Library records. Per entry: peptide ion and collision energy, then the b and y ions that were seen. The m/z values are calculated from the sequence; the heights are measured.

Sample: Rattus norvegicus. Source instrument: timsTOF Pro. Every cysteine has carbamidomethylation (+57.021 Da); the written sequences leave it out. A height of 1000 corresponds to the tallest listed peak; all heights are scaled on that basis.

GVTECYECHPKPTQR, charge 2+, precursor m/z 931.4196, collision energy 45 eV
• 501.278 (rel. 899) [y4]
• 629.373 (rel. 1000) [y5]
• 726.426 (rel. 797) [y6]
• 839.324 (rel. 418) [b7]
• 863.485 (rel. 595) [y7]
• 1023.515 (rel. 456) [y8]
• 1136.414 (rel. 772) [b9]
• 1152.558 (rel. 797) [y9]
• 1361.561 (rel. 696) [b11]

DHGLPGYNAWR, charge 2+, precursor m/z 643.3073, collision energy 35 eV
• 253.093 (rel. 335) [b2]
• 310.115 (rel. 475) [b3]
• 361.198 (rel. 240) [y2]
• 423.199 (rel. 460) [b4]
• 520.251 (rel. 380) [b5]
• 577.273 (rel. 415) [b6]
• 740.336 (rel. 175) [b7]
• 863.416 (rel. 1000) [y7]
• 976.500 (rel. 220) [y8]
• 1033.521 (rel. 190) [y9]

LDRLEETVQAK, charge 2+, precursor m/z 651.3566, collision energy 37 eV
• 218.150 (rel. 641) [y2]
• 346.208 (rel. 607) [y3]
• 385.219 (rel. 253) [b3]
• 445.277 (rel. 198) [y4]
• 498.303 (rel. 177) [b4]
• 546.325 (rel. 84) [y5]
• 627.346 (rel. 684) [b5]
• 675.367 (rel. 485) [y6]
• 756.389 (rel. 1000) [b6]
• 804.410 (rel. 84) [y7]
• 857.436 (rel. 776) [b7]
• 917.494 (rel. 177) [y8]
• 956.505 (rel. 865) [b8]
• 1084.563 (rel. 359) [b9]
• 1155.600 (rel. 430) [b10]
• 1188.622 (rel. 114) [y10]

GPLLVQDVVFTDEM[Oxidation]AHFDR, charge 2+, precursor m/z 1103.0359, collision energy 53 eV
• 268.166 (rel. 722) [b3]
• 381.250 (rel. 683) [b4]
• 437.214 (rel. 421) [y3]
• 480.318 (rel. 865) [b5]
• 574.273 (rel. 857) [y4]
• 608.377 (rel. 937) [b6]
• 645.310 (rel. 190) [y5]
• 723.404 (rel. 944) [b7]
• 792.346 (rel. 460) [y6]
• 822.472 (rel. 1000) [b8]
• 921.388 (rel. 317) [y7]
• 921.540 (rel. 690) [b9]
• 1036.415 (rel. 71) [y8]
• 1068.609 (rel. 349) [b10]
• 1137.463 (rel. 437) [y9]
• 1169.656 (rel. 452) [b11]
• 1284.531 (rel. 182) [y10]
• 1284.683 (rel. 405) [b12]
• 1383.600 (rel. 516) [y11]
• 1413.726 (rel. 190) [b13]
• 1482.668 (rel. 563) [y12]
• 1597.695 (rel. 325) [y13]

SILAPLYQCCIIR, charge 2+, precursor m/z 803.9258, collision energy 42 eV
• 314.207 (rel. 800) [b3]
• 385.245 (rel. 1000) [b4]
• 482.297 (rel. 753) [b5]
• 721.348 (rel. 624) [y5]
• 758.445 (rel. 600) [b7]
• 849.407 (rel. 118) [y6]
• 1012.470 (rel. 612) [y7]
• 1125.554 (rel. 435) [y8]
• 1222.607 (rel. 553) [y9]
• 1293.644 (rel. 271) [y10]
• 1319.649 (rel. 129) [b11]

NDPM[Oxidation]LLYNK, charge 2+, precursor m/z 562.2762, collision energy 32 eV
• 424.219 (rel. 535) [y3]
• 537.303 (rel. 793) [y4]
• 650.387 (rel. 1000) [y5]
• 863.397 (rel. 190) [b7]
• 894.475 (rel. 776) [y7]

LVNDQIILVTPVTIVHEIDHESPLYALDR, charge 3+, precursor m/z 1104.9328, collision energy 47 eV
• 442.230 (rel. 288) [b4]
• 570.288 (rel. 744) [b5]
• 683.372 (rel. 472) [b6]
• 796.456 (rel. 872) [b7]
• 909.540 (rel. 352) [b8]
• 1008.609 (rel. 280) [b9]
• 1057.099 (rel. 400) [b19++]
• 1102.571 (rel. 1000) [y19++]
• 1109.656 (rel. 280) [b10]
• 1153.095 (rel. 480) [y20++]
• 1202.629 (rel. 88) [y21++]
• 1259.171 (rel. 176) [y22++]
• 1315.713 (rel. 280) [y23++]
• 1372.255 (rel. 472) [y24++]

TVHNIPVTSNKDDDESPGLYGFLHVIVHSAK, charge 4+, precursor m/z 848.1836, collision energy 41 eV
• 338.182 (rel. 569) [b3]
• 445.764 (rel. 1000) [y8++]
• 452.225 (rel. 797) [b4]
• 502.306 (rel. 537) [y9++]
• 541.309 (rel. 390) [y5]
• 565.309 (rel. 829) [b5]
• 604.351 (rel. 951) [y11++]
• 653.841 (rel. 691) [b12++]
• 654.393 (rel. 488) [y6]
• 685.883 (rel. 81) [y12++]
• 753.462 (rel. 252) [y7]
• 761.430 (rel. 211) [b7]
• 819.462 (rel. 667) [y15++]
• 862.478 (rel. 439) [b8]
• 862.978 (rel. 691) [y16++]
• 876.905 (rel. 545) [b16++]
• 890.521 (rel. 374) [y8]
• 927.499 (rel. 81) [y17++]
• 949.510 (rel. 358) [b9]
• 1010.485 (rel. 593) [b19++]
• 1100.039 (rel. 276) [y20++]
• 1120.527 (rel. 179) [b21++]
• 1194.061 (rel. 667) [b22++]
• 1370.758 (rel. 179) [y12]

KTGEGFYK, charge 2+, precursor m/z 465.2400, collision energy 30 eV
• 287.171 (rel. 136) [b3]
• 310.176 (rel. 215) [y2]
• 416.214 (rel. 106) [b4]
• 457.245 (rel. 80) [y3]
• 473.235 (rel. 95) [b5]
• 514.266 (rel. 289) [y4]
• 620.304 (rel. 141) [b6]
• 643.309 (rel. 159) [y5]
• 700.330 (rel. 517) [y6]
• 783.367 (rel. 221) [b7]
• 801.378 (rel. 1000) [y7]

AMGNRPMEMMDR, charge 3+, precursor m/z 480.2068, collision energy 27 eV
• 421.186 (rel. 262) [y3]
• 552.227 (rel. 137) [y4]
• 590.257 (rel. 348) [y9++]
• 618.768 (rel. 1000) [y10++]
• 681.269 (rel. 188) [y5]
• 684.288 (rel. 457) [y11++]
• 812.310 (rel. 78) [y6]
• 909.363 (rel. 148) [y7]

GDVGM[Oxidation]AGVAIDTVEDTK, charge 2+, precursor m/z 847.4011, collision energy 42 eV
• 248.160 (rel. 444) [y2]
• 329.146 (rel. 662) [b4]
• 476.181 (rel. 308) [b5]
• 492.230 (rel. 398) [y4]
• 547.218 (rel. 1000) [b6]
• 604.240 (rel. 376) [b7]
• 692.346 (rel. 594) [y6]
• 703.308 (rel. 353) [b8]
• 774.345 (rel. 428) [b9]
• 807.373 (rel. 526) [y7]
• 887.429 (rel. 68) [b10]
• 920.457 (rel. 436) [y8]
• 991.494 (rel. 744) [y9]
• 1147.584 (rel. 165) [y11]
• 1218.621 (rel. 504) [y12]

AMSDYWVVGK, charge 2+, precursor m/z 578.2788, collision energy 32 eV
• 290.117 (rel. 140) [b3]
• 402.271 (rel. 434) [y4]
• 588.350 (rel. 463) [y5]
• 751.414 (rel. 375) [y6]
• 853.355 (rel. 382) [b7]
• 866.441 (rel. 272) [y7]
• 953.473 (rel. 1000) [y8]

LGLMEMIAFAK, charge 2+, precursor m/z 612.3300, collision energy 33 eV
• 218.150 (rel. 109) [y2]
• 284.197 (rel. 166) [b3]
• 365.218 (rel. 115) [y3]
• 415.237 (rel. 78) [b4]
• 436.255 (rel. 315) [y4]
• 544.280 (rel. 112) [b5]
• 549.340 (rel. 271) [y5]
• 675.320 (rel. 219) [b6]
• 680.380 (rel. 539) [y6]
• 809.423 (rel. 1000) [y7]
• 859.442 (rel. 87) [b8]
• 940.463 (rel. 492) [y8]
• 1006.510 (rel. 75) [b9]
• 1053.547 (rel. 116) [y9]
• 1077.547 (rel. 98) [b10]
• 1110.569 (rel. 265) [y10]

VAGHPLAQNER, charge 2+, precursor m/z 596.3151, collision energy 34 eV
• 228.134 (rel. 17) [b3]
• 304.162 (rel. 12) [y2]
• 365.193 (rel. 231) [b4]
• 418.204 (rel. 30) [y3]
• 462.246 (rel. 18) [b5]
• 546.263 (rel. 58) [y4]
• 575.330 (rel. 29) [b6]
• 617.300 (rel. 89) [y5]
• 646.367 (rel. 32) [b7]
• 730.384 (rel. 71) [y6]
• 774.426 (rel. 4) [b8]
• 827.437 (rel. 1000) [y7]
• 888.469 (rel. 17) [b9]
• 964.496 (rel. 14) [y8]
• 1017.511 (rel. 7) [b10]
• 1021.517 (rel. 65) [y9]
• 1092.554 (rel. 7) [y10]